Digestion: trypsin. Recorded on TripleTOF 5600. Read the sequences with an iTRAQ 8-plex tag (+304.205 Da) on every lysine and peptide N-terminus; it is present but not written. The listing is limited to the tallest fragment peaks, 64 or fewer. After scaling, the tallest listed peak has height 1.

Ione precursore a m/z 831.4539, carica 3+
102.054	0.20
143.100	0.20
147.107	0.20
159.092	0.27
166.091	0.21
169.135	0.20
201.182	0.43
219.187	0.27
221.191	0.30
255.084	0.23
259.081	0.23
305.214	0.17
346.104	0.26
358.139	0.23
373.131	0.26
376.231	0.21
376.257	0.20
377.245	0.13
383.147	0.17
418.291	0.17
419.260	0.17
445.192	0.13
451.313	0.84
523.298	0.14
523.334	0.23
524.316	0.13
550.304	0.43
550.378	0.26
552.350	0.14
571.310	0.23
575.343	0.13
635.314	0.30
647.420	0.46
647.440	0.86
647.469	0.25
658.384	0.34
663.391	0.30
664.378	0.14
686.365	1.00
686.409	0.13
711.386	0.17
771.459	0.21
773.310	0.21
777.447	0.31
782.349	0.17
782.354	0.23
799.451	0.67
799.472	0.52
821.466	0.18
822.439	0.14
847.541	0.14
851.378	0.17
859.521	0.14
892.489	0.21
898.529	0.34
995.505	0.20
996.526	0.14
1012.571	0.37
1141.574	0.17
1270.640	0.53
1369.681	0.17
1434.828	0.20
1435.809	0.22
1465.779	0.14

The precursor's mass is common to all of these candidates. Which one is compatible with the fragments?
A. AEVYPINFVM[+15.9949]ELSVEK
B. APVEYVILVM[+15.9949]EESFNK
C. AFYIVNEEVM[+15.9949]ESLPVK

AFYIVNEEVM[+15.9949]ESLPVK (C).

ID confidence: 0.99
Peak labels:
* 102.054 = immonium E
* 373.131 = internal NEE
* 376.257 = b1
* 451.313 = y1
* 550.378 = y2
* 647.440 = y3
* 658.384 = a3
* 686.365 = b3
* 799.472 = b4
* 847.541 = y5
* 898.529 = b5
* 1012.571 = b6
* 1270.640 = b8